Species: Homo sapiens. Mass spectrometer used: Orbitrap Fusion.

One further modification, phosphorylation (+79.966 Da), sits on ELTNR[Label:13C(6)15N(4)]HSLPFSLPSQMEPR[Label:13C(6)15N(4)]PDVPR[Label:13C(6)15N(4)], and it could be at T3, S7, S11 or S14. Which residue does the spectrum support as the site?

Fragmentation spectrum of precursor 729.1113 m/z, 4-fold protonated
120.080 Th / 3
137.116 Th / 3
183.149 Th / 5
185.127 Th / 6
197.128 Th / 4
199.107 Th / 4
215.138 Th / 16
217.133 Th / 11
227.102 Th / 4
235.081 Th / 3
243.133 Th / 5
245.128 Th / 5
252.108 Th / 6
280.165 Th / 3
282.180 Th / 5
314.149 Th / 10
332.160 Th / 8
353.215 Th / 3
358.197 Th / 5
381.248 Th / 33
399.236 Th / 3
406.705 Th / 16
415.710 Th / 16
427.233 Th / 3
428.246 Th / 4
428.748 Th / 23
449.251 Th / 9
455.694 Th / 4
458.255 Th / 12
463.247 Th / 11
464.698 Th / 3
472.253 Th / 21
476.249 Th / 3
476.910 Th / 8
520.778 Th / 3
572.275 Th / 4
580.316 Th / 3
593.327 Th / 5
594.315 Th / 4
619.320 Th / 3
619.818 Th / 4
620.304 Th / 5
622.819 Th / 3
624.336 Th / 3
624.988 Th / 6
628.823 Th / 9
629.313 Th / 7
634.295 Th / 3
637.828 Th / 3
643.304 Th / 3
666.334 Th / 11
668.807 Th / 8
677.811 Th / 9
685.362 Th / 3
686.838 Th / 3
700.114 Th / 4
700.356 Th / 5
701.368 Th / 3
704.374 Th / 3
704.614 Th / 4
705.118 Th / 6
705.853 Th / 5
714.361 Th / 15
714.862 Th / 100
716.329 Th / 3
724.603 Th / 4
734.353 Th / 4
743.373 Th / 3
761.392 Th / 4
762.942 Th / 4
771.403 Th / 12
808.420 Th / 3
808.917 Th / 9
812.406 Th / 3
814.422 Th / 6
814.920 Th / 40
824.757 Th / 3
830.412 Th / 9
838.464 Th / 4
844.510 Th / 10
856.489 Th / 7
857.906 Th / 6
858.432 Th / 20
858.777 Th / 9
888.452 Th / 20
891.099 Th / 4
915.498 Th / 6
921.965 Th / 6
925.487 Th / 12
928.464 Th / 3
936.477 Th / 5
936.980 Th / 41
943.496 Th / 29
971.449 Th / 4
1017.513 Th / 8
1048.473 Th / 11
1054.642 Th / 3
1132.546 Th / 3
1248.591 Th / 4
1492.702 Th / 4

b5 at 624.336 and b6 at 761.392 can be matched with the modification on S7, but not with it on T3. Placement on S7 fits y14(2+) at 814.920, y15(2+) at 888.452 and y16(2+) at 936.980; placement on S11 does not. On the basis of y12(2+) at 714.862, y14(2+) at 814.920 and y16(2+) at 936.980, the site that fits is S7, not S14. The answer is S7, corresponding to ELTNR[Label:13C(6)15N(4)]HS[Phospho]LPFSLPSQMEPR[Label:13C(6)15N(4)]PDVPR[Label:13C(6)15N(4)].

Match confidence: 95%
Fragment assignments: 185.127: y1 | 282.180: y2 | 381.248: y3 | 593.327: y5 | 856.489: y7 | 428.748: y7(2+) | 622.819: y10(2+) | 666.334: y11(2+) | 714.862: y12(2+) | 476.910: y12(3+) | 771.403: y13(2+) | 814.920: y14(2+) | 888.452: y15(2+) | 936.980: y16(2+) | 624.988: y16(3+) | 891.099: y22(3+) | 243.133: b2 | 624.336: b5 | 761.392: b6 | 464.698: b7(2+) | 643.304: b10(2+) | 705.853: y12-H2O(2+) | 928.464: y16-NH3(2+) | 830.412: b7-H3PO4 | 415.710: b7-H3PO4(2+) | 455.694: b7-H2O(2+) | 943.496: b8-H3PO4 | 472.253: b8-H3PO4(2+) | 520.778: b9-H3PO4(2+) | 594.315: b10-H3PO4(2+) | 634.295: b10-H2O(2+) | 637.828: b11-H3PO4(2+) | 677.811: b11-H2O(2+) | 734.353: b12-H2O(2+) | 215.138: a2 | 704.614: prec-H3PO4(4+) | 724.603: prec-H2O(4+) | 197.128: VP internal | 199.107: EP-CO internal | 217.133: PF-CO internal | 227.102: EP internal | 245.128: PF internal | 314.149: PFS-H2O internal | 332.160: PFS internal | 476.249: PR[Label:13C(6)15N(4)]PD internal | 120.080: immonium F